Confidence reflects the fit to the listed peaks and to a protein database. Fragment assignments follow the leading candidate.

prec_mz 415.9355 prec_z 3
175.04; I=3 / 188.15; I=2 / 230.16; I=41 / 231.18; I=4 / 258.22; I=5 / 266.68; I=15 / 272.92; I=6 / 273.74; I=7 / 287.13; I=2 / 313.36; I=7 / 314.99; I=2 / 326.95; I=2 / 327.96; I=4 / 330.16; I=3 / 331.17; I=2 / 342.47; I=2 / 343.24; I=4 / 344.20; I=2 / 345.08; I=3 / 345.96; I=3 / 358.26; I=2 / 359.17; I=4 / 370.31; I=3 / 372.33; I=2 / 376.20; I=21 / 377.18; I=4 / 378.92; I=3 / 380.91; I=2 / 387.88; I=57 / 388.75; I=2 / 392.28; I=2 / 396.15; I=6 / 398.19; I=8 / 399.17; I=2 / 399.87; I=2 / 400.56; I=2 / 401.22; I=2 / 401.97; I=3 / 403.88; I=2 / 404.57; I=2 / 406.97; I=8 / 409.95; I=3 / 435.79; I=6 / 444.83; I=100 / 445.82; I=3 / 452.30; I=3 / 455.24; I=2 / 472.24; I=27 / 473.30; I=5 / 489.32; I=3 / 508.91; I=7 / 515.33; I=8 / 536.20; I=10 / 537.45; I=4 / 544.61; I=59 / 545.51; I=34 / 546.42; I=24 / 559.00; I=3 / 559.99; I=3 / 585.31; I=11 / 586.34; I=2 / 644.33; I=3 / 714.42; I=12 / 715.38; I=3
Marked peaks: b2^2 230.16 | y1 376.20 | y1+i 377.18 | y6^2 444.83 | y2-NH3 472.24 | y2-NH3+i 473.30 | y2 489.32 | a3 544.61
Best match: [+229.1629]-QTLNAIK[+229.1629]
Match confidence: more likely than not, 70%
Next best: something else (less likely, 30%)

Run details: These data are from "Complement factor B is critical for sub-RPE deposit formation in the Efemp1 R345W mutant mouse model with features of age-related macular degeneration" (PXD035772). Sample from Mus musculus. The protease used was trypsin. Instrument: Orbitrap Fusion Lumos; fragmentation: CID. The fragment scans are low resolution (about ±0.5 m/z).